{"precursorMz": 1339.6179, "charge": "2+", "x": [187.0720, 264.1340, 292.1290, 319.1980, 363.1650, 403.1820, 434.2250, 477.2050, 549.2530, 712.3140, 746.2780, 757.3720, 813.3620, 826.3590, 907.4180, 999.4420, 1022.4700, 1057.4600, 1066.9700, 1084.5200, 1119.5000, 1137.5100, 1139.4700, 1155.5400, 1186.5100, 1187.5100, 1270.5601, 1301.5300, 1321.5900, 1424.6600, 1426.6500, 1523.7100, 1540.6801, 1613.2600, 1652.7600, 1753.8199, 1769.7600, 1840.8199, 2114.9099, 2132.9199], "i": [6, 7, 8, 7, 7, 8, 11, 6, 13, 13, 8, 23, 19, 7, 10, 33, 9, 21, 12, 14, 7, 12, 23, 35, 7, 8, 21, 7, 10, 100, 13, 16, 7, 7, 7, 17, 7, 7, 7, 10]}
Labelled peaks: y4 403.1820; y7 757.3720; y10 1084.5200; y12 1270.5601; y14 1424.6600; y16 1652.7600; y17 1753.8199; b7 826.3590; b10 1155.5400; b14 1523.7100; b8-H2O 907.4180; b10-H2O 1137.5100; int DA 187.0720; int VTEM[Oxidation] 477.2050
Likeliest peptide: TFTVTEM[Oxidation]VTEVPGDAPTEPEKPEAS
Chance of being right: 0.90
PTMs: oxidation on M7; Monoisotopic mass: 2677.2317 Da; Precursor mass error: -3.9 ppm; Matched intensity: 49%; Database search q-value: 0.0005; Precursor neutral mass: 2677.221 Da; Termini: one end was not made by the enzyme; Residues whose order the peaks leave open: T1-M7, P12-G13, P16-E18, P19-K21, P22-S25

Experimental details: The sample was taken from Mus musculus. Sample conditions: material: brain. Enzyme: trypsin. The peptides were measured on Q Exactive.